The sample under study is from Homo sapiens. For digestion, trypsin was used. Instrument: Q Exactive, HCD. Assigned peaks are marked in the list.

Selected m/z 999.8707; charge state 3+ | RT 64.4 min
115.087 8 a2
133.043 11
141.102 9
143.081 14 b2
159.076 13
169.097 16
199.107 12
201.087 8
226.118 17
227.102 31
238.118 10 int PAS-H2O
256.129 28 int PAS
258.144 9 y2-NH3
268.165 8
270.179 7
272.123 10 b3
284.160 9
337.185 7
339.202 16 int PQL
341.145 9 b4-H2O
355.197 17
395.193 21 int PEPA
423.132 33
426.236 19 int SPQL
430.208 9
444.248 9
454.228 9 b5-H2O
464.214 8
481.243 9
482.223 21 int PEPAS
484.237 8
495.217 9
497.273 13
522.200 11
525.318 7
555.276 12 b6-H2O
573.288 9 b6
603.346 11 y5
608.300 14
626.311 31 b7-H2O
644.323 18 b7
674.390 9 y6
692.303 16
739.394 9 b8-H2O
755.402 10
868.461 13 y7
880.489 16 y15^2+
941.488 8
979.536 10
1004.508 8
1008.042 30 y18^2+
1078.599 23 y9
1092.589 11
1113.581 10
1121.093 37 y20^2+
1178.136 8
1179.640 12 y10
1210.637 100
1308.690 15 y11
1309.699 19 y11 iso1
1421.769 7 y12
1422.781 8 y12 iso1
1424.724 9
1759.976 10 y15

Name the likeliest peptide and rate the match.
AAESLTAIPEPASPQLLETPIH[Carbamidomethyl]ASQIQK, fairly confident

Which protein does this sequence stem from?
Mediator of DNA damage checkpoint protein 1 (MDC1, Q14676), residues 1763 to 1790.

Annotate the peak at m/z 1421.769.
For m/z 1421.769, the assignment is y12: the last 12 residues (LETPIHASQIQK), charge 1+.

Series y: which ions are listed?
y5, y6, y7, y9, y10, y11, y12, y15, y18 and y20.